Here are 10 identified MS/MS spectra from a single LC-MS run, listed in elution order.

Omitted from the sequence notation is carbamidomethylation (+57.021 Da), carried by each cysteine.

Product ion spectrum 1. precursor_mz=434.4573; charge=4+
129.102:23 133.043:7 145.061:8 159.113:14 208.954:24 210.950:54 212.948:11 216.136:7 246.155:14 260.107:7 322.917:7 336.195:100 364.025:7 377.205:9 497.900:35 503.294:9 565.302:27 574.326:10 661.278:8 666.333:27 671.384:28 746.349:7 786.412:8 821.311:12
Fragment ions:
y2	246.16
y4	503.29
y5	574.33
y6	671.38
y6(2+)	336.20
y7	786.41
y10(2+)	565.30
y10(3+)	377.21
y12(2+)	666.33
y13(2+)	746.35
y13(3+)	497.90
b2	145.06
a3	216.14
internal-VC	260.11
C(cam) immonium	133.04
Peptide call: GSVCSDSKQDPAKEAR
Match confidence: 99%
Competing matches: n/a
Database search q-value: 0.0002; Protein match: Elongation factor 1-alpha (eef-1A.1, P53013); Residues the ladder does not order: G1-S2, S5-D6, S7-Q9, K13-E14, A15-R16

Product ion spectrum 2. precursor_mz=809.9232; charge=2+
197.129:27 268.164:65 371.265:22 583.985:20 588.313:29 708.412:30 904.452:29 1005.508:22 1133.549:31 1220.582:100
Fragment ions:
y5	588.31
y8	904.45
y9	1005.51
y10	1133.55
y11	1220.58
b2-H2O	197.13
b3-H2O	268.16
Peptide call: ITAISQTTNTPTNTR
Match confidence: 90%
Competing matches: n/a
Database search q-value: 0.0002; Protein match: WD_REPEATS_REGION domain-containing protein (rbc-2, Q9BL05); Residues the ladder does not order: I1-I4, T8-T10, P11-R15

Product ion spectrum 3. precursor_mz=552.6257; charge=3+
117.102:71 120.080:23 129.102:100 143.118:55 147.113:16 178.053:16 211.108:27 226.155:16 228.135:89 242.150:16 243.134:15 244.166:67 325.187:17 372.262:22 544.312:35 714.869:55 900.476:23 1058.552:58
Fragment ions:
y1	147.11
y2	244.17
y3	372.26
y5	544.31
y8	900.48
y10	1058.55
y14(2+)	714.87
b2	228.14
y1-H2O	129.10
y2-H2O	226.16
b2-NH3	211.11
internal-AGI	242.15
internal-IE	243.13
Peptide call: VQAGIESAEQVGDKPK
Match confidence: 90%
Competing matches: n/a
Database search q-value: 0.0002; Protein match: MAP kinase-activating death domain protein (aex-3, O02626); Residues the ladder does not order: V1-Q2, A3-E6, S7-A8, E9-V11, G12-D13

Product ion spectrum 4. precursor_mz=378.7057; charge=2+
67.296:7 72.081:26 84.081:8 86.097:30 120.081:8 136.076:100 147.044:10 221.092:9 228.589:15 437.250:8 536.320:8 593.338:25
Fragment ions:
y5	536.32
y6	593.34
b2	221.09
K-NH3 immonium	84.08
F immonium	120.08
Y immonium	136.08
Peptide call: YGGKFGK
Match confidence: 90%
Competing matches: n/a
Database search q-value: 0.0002; Protein match: Resistance to inhibitors of cholinesterase protein 3 (ric-3, Q22472); Residues the ladder does not order: G3-K7

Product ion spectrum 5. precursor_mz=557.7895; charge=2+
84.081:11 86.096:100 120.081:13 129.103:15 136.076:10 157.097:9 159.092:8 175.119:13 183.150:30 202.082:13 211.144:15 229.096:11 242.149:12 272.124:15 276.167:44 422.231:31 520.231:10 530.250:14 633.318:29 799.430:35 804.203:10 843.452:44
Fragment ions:
y1	175.12
y2	276.17
y4	520.23
y5	633.32
y7	843.45
y7(2+)	422.23
b2	157.10
b3	272.12
a2	129.10
internal-PL-CO	183.15
internal-PL	211.14
L/I immonium	86.10
Peptide call: VGDPLLEDTR
Match confidence: 99%
Competing matches: n/a
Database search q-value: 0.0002; Protein match: Aldehyde dehydrogenase domain-containing protein (alh-12, Q7Z1Q3); Residues the ladder does not order: V1-G2, P4-L5, E7-D8

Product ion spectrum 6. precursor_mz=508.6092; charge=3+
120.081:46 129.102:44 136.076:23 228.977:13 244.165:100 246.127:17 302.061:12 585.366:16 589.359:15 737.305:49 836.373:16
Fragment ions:
y2	244.17
y5	589.36
b7	737.31
b8	836.37
y1-H2O	129.10
b3-H2O(2+)	120.08
Y immonium	136.08
Peptide call: KAGYSDDVVVFVPK
Match confidence: 90%
Competing matches: n/a
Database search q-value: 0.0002; Protein match: Protein disulfide-isomerase (pdi-3, G5ED07); Residues the ladder does not order: K1-D7, V10-V12, P13-K14

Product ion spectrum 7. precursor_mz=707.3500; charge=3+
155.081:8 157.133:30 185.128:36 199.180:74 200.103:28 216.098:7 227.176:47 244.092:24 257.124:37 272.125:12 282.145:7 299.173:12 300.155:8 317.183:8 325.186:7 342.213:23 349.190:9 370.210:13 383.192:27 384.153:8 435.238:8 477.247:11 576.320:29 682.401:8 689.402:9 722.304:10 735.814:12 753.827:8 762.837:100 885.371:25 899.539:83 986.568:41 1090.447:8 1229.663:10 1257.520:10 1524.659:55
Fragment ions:
y3	435.24
y6	722.30
y7	885.37
y10	1257.52
y13	1524.66
y13(2+)	762.84
b2	227.18
y13-H2O(2+)	753.83
a2	199.18
internal-AQG	257.12
internal-QGI	299.17
internal-GIPG	325.19
internal-LAQG	370.21
internal-PGLD	383.19
Peptide call: ILAQGIPGLDEQYGDDCKK
Match confidence: 90%
Competing matches: n/a
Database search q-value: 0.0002; Protein match: Coatomer subunit beta (copb-1, Q9TYL9); Residues the ladder does not order: A3-I6, P7-L9, D10-Q12, G14-D16, C17-K19

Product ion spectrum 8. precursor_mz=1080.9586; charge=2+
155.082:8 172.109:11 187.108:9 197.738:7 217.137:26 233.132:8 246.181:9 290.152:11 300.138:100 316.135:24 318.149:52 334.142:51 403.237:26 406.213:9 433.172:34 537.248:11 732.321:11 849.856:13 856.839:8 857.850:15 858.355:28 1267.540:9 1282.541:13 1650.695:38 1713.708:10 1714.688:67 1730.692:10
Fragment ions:
y2	246.18
y3	406.21
y11	1282.54
y15	1714.69
y15(2+)	857.85
b2	187.11
b3	334.14
y15-CH4SO	1650.70
b3-H2O	316.14
internal-PGYD	433.17
y15(2+) iso1	858.36
Peptide call: VSM[Oxidation]IPGYDGEIADEDM[Oxidation]CVK
Match confidence: 90%
Competing matches: n/a
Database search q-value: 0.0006; Protein match: Propionyl-CoA carboxylase alpha chain, mitochondrial (pcca-1, Q19842); Residues the ladder does not order: V1-S2, P5-D8, G9-M16, V18-K19

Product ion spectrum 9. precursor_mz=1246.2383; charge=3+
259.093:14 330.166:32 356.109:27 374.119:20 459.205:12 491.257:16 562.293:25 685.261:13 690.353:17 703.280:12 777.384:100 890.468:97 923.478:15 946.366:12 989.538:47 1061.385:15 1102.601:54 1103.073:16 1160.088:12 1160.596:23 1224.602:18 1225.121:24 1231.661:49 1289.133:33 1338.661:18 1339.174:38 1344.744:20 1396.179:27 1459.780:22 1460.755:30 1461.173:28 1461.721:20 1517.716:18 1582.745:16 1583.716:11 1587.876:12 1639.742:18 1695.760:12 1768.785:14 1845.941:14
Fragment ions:
y4	491.26
y5	562.29
y6	690.35
y7	777.38
y8	890.47
y9	989.54
y10	1102.60
y11	1231.66
y12	1344.74
y13	1459.78
y14	1587.88
y16	1845.94
y16(2+)	923.48
y21(2+)	1160.09
y22(2+)	1224.60
y23(2+)	1289.13
y24(2+)	1338.66
y25(2+)	1396.18
y27(2+)	1517.72
y29(2+)	1639.74
y31(2+)	1768.79
b3	330.17
b4	459.21
b6	703.28
b8	946.37
b9	1061.39
y30-NH3(2+)	1695.76
b6-H2O	685.26
internal-EE	259.09
internal-EED-H2O	356.11
internal-EED	374.12
y21(2+) iso1	1160.60
y24(2+) iso1	1339.17
Peptide call: TVEEDENEDVEEDSTGIEEKDIELVISQANTTR
Match confidence: 99%
Competing matches: n/a
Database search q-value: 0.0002; Protein match: Nascent polypeptide-associated complex subunit alpha (icd-2, Q86S66); Residues the ladder does not order: T1-V2, D5-E6, N7-E8, D13-I17, N30-R33

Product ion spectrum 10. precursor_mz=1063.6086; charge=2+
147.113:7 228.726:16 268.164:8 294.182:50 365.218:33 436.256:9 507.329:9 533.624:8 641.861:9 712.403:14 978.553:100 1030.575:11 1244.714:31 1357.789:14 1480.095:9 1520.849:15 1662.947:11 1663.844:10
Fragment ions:
y1	147.11
y9	1030.58
y11	1244.71
y12	1357.79
y13	1520.85
y15	1662.95
y18(2+)	978.55
b3	268.16
b4	365.22
internal-PPV	294.18
internal-PPVAA	436.26
Peptide call: GLPPVAAYLTIDQIIETALK
Match confidence: 90%
Competing matches: n/a
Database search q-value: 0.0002; Protein match: Pyruvate carboxylase 1 (pyc-1, O17732); Residues the ladder does not order: G1-L2, T10-I11, D12-L19

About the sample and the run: Material from Caenorhabditis elegans was analysed. Young adult worms sonicated in PTS buffer; biotinylated proteins enriched on streptavidin agarose; reduced, alkylated, trypsin digested, detergent removed, C18 desalted. Protease: trypsin. The instrument in this experiment was Q Exactive HF; ions were fragmented by HCD.